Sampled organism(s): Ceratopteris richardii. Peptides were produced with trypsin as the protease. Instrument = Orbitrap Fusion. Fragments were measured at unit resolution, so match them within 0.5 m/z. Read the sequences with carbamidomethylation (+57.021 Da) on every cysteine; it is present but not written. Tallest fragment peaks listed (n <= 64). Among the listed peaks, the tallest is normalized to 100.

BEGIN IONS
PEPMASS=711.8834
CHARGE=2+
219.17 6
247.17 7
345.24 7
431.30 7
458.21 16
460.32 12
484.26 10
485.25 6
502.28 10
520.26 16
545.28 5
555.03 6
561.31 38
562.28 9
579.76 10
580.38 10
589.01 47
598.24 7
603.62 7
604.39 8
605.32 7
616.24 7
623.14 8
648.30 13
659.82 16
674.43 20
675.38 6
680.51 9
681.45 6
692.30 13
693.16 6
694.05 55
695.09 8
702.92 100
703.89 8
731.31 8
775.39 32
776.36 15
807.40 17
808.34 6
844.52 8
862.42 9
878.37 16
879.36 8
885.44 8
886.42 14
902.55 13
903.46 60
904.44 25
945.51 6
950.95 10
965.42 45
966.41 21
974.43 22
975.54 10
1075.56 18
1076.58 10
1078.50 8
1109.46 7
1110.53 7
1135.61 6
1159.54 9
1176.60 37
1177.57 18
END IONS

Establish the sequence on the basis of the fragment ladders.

The precursor's neutral mass is 1421.752 Da, given m/z 711.8834 and charge 2+.

From the C-terminus, the y series, with water plus one proton (19.018) as its origin:
y ion 345.24: +326.22 = possibly Y + Y
y ion 460.32: +115.08 = D
y ion 561.31: +100.99 = T
y ion 674.43: +113.12 = L/I
y ion 775.39: +100.96 = T
y ion 903.46: +128.07 = K/Q
y ion 974.43: +70.97 = A
y ion 1075.56: +101.13 = T
y ion 1176.60: +101.04 = T
MH+ minus the last y ion: 246.16 = possibly D + M, or F + V, or M(+15.99) + V (order not shown)

With a proton (1.007) as the starting point, the b ladder from the N-terminus reads:
b2 247.17: +246.16 = possibly D + M, or F + V, or M(+15.99) + V (order not shown)
b ion 520.26: +273.09 = possibly C(+57.02) + L/I, or S + W (order not shown)
b ion 648.30: +128.04 = K/Q
b ion 862.42: +214.12 = possibly D + V, or L/I + T (order not shown)
b ion 1078.50: +216.08 = possibly D + T, or E + S (order not shown)
Whole peptide (MH+, less water) minus the last b ion: 326.25 = possibly Y + Y

Partial sequence: (246.16 Da)TTA(K/Q)TLTD(326.22 Da). Any L could be I.

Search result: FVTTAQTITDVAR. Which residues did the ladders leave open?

FV weighs 246.137, for the gap of 246.16.
VAR weighs 326.207, for the gap of 326.22.
The peptide's calculated mass is 1421.751 Da.

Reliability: 0.99
Fragment matches:
702.92  precursor-H2O++
903.46  y8
589.01  y11++
561.31  y5
1176.60  y11
775.39  y7
904.44  y8 iso1
974.43  y9
674.43  y6
1075.56  y10
520.26  b5
776.36  y7 iso1
886.42  y8-NH3
648.30  b6
460.32  y4
502.28  b5-H2O
1076.58  y10 iso1
975.54  y9 iso1
862.42  b8
1159.54  b11-H2O or y11-NH3
562.28  y5 iso1
885.44  y8-H2O
731.31  b7-H2O
1078.50  b10
844.52  b8-H2O
431.30  b4-H2O
345.24  y3
247.17  b2
945.51  b9-H2O
219.17  a2
675.38  y6 iso1